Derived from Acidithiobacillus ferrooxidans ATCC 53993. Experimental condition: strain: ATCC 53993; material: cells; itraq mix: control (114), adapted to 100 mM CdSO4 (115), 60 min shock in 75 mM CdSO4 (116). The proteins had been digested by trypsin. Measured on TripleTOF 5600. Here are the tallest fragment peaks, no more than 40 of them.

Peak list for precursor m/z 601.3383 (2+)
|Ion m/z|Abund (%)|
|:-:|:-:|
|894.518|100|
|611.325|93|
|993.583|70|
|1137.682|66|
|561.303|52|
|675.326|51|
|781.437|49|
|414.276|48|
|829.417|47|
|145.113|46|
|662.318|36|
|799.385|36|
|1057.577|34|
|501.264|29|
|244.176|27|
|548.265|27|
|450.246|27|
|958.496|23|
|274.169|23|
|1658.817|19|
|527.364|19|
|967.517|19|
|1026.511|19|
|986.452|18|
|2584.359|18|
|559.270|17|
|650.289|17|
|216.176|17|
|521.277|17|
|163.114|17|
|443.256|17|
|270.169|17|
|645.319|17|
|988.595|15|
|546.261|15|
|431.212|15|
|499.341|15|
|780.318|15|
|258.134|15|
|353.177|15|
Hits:
- [iTRAQ4plex]-VIGIPAQGM[Oxidation]R	0.90
Mods: an iTRAQ 4-plex tag on the N-terminus and oxidation on M9
Precursor error: -12.5 ppm
Bond coverage: 3 of 9
Protein match: FprA family A-type flavoprotein (DN052_14570, A0A2W1K0I8)
Protein positions: 115-124
Species: Acidithiobacillus ferrooxidans
Peak identities:
b1	244.176
b3	414.276
b4	527.364
y6-CH4SO	611.325
y6	675.326
y9	958.496